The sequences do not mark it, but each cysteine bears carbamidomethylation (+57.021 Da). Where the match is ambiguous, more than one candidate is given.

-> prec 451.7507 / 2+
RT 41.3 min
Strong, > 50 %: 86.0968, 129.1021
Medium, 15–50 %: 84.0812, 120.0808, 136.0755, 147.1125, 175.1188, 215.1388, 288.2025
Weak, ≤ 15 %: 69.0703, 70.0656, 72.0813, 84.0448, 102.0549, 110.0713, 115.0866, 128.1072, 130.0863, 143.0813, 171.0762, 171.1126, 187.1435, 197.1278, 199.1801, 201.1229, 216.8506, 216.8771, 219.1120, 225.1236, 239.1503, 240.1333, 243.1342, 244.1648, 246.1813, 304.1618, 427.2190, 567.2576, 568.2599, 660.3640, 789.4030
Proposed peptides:
1. IEGSIDIR - 70%
Ion assignments: 84.04 is imm. E-18, 86.10 is imm. L/I, 102.05 is imm. E, 175.12 is y1, 215.14 is a2, 225.12 is b2-18, 243.13 is b2, 288.20 is y2, 660.36 is y6, 789.40 is y7

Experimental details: Biological source: Mus musculus. The sample was digested using trypsin. Peptide fragmentation: HCD.